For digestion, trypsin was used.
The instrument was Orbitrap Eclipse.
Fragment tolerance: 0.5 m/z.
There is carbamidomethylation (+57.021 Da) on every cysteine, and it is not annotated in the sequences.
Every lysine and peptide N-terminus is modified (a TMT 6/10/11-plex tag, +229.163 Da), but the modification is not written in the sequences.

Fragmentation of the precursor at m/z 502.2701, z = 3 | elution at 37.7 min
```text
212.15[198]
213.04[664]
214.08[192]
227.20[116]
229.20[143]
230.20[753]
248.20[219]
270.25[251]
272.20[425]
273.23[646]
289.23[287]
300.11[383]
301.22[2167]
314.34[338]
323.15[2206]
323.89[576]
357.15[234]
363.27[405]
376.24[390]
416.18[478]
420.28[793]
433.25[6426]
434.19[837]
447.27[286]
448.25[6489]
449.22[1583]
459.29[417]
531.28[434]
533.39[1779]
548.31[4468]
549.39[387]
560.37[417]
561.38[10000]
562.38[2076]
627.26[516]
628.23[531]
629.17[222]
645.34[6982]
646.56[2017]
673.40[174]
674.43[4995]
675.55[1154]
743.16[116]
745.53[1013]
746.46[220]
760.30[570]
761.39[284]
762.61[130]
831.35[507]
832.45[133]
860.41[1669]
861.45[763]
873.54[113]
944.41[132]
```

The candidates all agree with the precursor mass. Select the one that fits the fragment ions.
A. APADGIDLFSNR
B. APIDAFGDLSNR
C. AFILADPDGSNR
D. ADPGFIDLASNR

Final answer: C, AFILADPDGSNR. Number of matched b and y ions: 3 for A, 3 for B, 16 for C and 7 for D.

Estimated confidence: high
Assigned peaks:
a1: 273.23
y2: 289.23
b1: 301.22
y6++: 323.15
y3: 376.24
a2: 420.28
y4: 433.25
y4 13C: 434.19
b2: 448.25
b2 13C: 449.22
y5-NH3: 531.28
a3: 533.39
y5: 548.31
y5 13C: 549.39
b3: 561.38
b3 13C: 562.38
y6-H2O: 627.26
y6: 645.34
b4: 674.43
b4 13C: 675.55
b5: 745.53
b5 13C: 746.46
y7: 760.30
y7 13C: 761.39
y8: 831.35
y8 13C: 832.45
b6: 860.41
b6 13C: 861.45
y9: 944.41